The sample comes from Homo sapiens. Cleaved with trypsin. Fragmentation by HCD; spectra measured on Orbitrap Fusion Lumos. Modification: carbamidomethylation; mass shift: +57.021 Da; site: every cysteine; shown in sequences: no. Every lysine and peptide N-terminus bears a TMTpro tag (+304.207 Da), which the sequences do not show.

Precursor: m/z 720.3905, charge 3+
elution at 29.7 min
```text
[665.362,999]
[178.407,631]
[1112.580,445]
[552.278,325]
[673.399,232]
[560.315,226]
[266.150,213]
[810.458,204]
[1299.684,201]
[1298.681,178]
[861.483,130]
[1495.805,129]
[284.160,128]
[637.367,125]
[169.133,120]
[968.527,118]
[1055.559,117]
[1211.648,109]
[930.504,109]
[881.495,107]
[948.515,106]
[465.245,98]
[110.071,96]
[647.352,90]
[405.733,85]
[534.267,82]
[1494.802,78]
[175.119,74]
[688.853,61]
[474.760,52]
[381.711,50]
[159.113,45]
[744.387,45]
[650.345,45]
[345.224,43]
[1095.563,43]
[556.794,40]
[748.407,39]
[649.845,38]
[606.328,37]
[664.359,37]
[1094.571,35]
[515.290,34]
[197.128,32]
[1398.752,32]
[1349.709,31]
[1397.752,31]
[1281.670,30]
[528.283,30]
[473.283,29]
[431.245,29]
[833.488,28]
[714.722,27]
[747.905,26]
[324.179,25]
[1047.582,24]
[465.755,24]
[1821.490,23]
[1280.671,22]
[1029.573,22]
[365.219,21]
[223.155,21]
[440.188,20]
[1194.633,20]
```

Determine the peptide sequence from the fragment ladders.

Charge 3+ and m/z 720.3905 put the neutral mass of the precursor at 2158.150 Da.

The y-ion series, read from the C-terminus, with a start of 19.018 (water plus a proton):
y1 175.119: +156.101 = R
y3 345.224: +170.105 = a gap (could be A + V, or G + L/I, in either order)
y4 473.283: +128.059 = Q
y5 560.315: +87.032 = S
y6 673.399: +113.084 = L/I
y7 810.458: +137.059 = H
y8 881.495: +71.037 = A
y9 968.527: +87.032 = S
y10 1055.559: +87.032 = S
y11 1112.580: +57.021 = G
y12 1211.648: +99.068 = V
y13 1298.681: +87.033 = S
y14 1397.752: +99.071 = V
y15 1494.802: +97.050 = P
Gap between the last y ion and the whole peptide (MH+): 664.35 = a gap (residues unknown)

b ladder (N-terminus first), start = proton (1.007):
b1 465.245: +464.238 = C(+57.02) with the terminal +304.21
b2 552.278: +87.033 = S
b3 665.362: +113.084 = L/I
b5 861.483: +196.121 = a gap (could be P + V, in either order)
b6 948.515: +87.032 = S
b7 1047.582: +99.067 = V
b(n) 1349.709: +302.127 = a gap (residues unknown)

Sequence with mass gaps: CSLPVSVGSSAHLSQ<170.105>R. Any L could be I.

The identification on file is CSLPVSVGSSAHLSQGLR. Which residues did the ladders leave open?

170.105 = GL (calculated 170.106)
Calculated mass 2158.149 Da; observed 2158.150 Da.

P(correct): 99%
Peak assignments:
  175.119 y1
  345.224 y3
  473.283 y4
  560.315 y5
  673.399 y6
  810.458 y7
  405.733 y7++
  881.495 y8
  968.527 y9
  1055.559 y10
  528.283 y10++
  1112.580 y11
  556.794 y11++
  1211.648 y12
  606.328 y12++
  1298.681 y13
  649.845 y13++
  1397.752 y14
  1494.802 y15
  747.905 y15++
  465.245 b1
  552.278 b2
  665.362 b3
  861.483 b5
  948.515 b6
  1047.582 b7
  1349.709 b11
  1094.571 y11-H2O
  1095.563 y11-NH3
  1194.633 y12-NH3
  1280.671 y13-H2O
  534.267 b2-H2O
  647.352 b3-H2O
  930.504 b6-H2O
  1029.573 b7-H2O
  637.367 a3
  833.488 a5
  714.722 prec-NH3+++
  169.133 internal PV-CO
  197.128 internal PV
  266.150 internal PVS-H2O
  284.160 internal PVS
  110.071 H immonium
  650.345 y13++ isotope
  748.407 y15++ isotope
  1281.670 y13-H2O isotope
  1299.684 y13 isotope
  1398.752 y14 isotope
  1495.805 y15 isotope